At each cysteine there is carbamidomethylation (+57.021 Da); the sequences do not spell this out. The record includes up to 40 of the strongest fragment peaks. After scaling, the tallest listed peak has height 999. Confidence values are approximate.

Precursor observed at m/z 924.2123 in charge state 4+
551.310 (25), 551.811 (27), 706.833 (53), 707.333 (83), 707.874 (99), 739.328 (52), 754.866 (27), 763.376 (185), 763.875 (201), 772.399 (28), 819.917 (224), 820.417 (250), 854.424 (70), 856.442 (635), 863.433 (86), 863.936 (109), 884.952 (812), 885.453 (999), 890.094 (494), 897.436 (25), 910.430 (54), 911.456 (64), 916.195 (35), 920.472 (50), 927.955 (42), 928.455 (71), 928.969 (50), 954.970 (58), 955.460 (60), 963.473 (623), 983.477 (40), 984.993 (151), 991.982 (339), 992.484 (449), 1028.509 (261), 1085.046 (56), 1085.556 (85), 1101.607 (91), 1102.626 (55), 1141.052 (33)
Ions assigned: no ion series assigned
Best match: unknown

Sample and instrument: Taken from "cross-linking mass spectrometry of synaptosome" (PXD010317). Species sampled: Mus musculus. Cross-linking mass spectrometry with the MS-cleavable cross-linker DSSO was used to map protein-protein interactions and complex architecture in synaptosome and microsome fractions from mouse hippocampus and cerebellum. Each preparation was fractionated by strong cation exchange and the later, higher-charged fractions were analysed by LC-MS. Sample conditions: run type: fraction series; strain: C57BL/6; material: cerebellum; extract: synaptosome fraction; treatment: DSSO cross-linking; fraction: SCX fraction 17. Protein digestion was performed with trypsin. For these measurements the instrument was LTQ Orbitrap Elite and fragmentation was done by CID.